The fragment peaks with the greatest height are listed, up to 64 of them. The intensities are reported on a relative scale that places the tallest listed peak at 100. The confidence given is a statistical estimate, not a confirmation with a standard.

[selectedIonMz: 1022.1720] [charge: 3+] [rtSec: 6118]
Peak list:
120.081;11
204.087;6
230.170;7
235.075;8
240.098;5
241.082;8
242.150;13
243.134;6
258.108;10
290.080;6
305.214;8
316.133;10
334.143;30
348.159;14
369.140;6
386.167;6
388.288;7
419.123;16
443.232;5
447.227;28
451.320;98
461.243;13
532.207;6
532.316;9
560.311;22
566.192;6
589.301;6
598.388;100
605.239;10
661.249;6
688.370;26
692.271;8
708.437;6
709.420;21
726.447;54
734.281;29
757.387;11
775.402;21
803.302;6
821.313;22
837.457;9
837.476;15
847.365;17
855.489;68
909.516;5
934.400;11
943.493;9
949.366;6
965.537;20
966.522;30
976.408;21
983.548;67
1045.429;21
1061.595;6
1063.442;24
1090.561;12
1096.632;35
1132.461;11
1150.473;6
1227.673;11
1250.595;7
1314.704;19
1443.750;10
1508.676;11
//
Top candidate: VSM[Oxidation]ILQSPAFC[Carbamidomethyl]EELESMIQEQFK[TMTpro]
P(correct): 0.99
Mods: oxidation on M3, carbamidomethylation on C11 and a TMTpro tag on K23 | Chemical formula: C128[13C]7H215N29[15N]2O43S3 | Calculated monoisotopic mass: 3063.4928 Da | Precursor error: +0.5 ppm | Intensity explained: 80% | Backbone bonds with an ion: 18 of 22 | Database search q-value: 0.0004 | Source protein: Alpha-adducin (Add1, Q63028) | Residues: 58-80 | Observed mass: 3063.494 Da
Assigned peaks: immonium F (120.08); internal SM[Oxidation] (235.08); internal QE-18 (240.10); internal LQ (242.15); internal EL (243.13); internal QE (258.11); internal C[Carbamidomethyl]E (290.08); whole tag (305.21); b3-18 (316.13); b3 (334.14); internal SM[Oxidation]I (348.16); internal QEQ (386.17); internal C[Carbamidomethyl]EE (419.12); b4 (447.23); y1 (451.32); internal SM[Oxidation]IL (461.24); internal C[Carbamidomethyl]EEL (532.21); a5 (532.32); b5 (560.31); internal FC[Carbamidomethyl]EE (566.19); y2 (598.39); internal PAFC[Carbamidomethyl]E (605.24); b6 (688.37); y3-18 (708.44); y3-17 (709.42); y3 (726.45); internal PAFC[Carbamidomethyl]EE (734.28); b7-18 (757.39); b7 (775.40); y4-18 (837.48); y4 (855.49); b9 (943.49); y5-18 (965.54); y5-17 (966.52); y5 (983.55); b10 (1090.56); y6 (1096.63); y7 (1227.67); b11 (1250.60); y8 (1314.70); y9 (1443.75); b13 (1508.68)

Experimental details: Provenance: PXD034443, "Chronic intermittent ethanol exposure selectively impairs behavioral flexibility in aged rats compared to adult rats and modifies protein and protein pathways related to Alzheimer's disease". Sample: Rattus norvegicus. Recorded for this sample: material: hippocampus; time: young adult (8 weeks old at start); tmt mix: ethanol gavage and water gavage rats; fraction: 22. Enzyme used for proteolysis: trypsin. Acquired on Q Exactive HF.